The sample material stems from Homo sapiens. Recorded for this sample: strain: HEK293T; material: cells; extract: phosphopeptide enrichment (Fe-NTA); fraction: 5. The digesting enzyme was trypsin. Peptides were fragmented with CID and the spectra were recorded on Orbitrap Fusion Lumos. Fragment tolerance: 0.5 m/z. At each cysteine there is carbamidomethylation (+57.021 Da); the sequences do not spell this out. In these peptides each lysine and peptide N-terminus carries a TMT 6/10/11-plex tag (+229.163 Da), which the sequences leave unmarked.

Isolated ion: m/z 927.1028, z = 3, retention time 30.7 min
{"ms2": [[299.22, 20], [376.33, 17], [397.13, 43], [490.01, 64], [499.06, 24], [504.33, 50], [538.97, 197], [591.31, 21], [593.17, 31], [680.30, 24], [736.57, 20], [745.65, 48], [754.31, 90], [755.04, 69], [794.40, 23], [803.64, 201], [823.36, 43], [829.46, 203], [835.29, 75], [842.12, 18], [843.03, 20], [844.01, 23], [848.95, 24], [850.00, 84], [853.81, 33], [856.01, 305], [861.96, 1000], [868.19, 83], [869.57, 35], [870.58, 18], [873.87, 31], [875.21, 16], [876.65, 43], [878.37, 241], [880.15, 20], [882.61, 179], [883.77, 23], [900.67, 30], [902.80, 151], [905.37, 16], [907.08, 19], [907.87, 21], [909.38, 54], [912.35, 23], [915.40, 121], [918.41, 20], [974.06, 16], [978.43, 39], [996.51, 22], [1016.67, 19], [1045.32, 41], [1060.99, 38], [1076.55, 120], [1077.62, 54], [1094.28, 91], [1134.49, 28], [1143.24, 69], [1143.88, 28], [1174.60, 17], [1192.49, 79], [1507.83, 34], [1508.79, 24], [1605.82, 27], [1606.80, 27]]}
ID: S[Phospho]PVGKS[Phospho]PPSTGSTYGS[Phospho]SQK
Reliability: 45%
Next best: S[Phospho]PVGKS[Phospho]PPSTGS[Phospho]TYGSSQK - 15%; S[Phospho]PVGKS[Phospho]PPS[Phospho]TGSTYGSSQK - 10%; S[Phospho]PVGKS[Phospho]PPSTGSTYGSS[Phospho]QK - 10%; something unlisted - 20%
The fragments leave the site open.
Observed mass: 2778.287 Da
Peak annotations, taking the likeliest candidate: 376.33 = y1, 591.31 = y3, 978.43 = y6, 1605.82 = y13, 803.64 = y13(2+), 1094.28 = y16(2+), 397.13 = b1, 593.17 = b3, 1174.60 = b6, 1507.83 = y13-98, 754.31 = y13-98(2+), 1045.32 = y16-98(2+), 1143.24 = y18-98(2+), 1076.55 = b6-98, 538.97 = b6-98(2+), 1077.62 = b6-98+i, 1606.80 = y13+i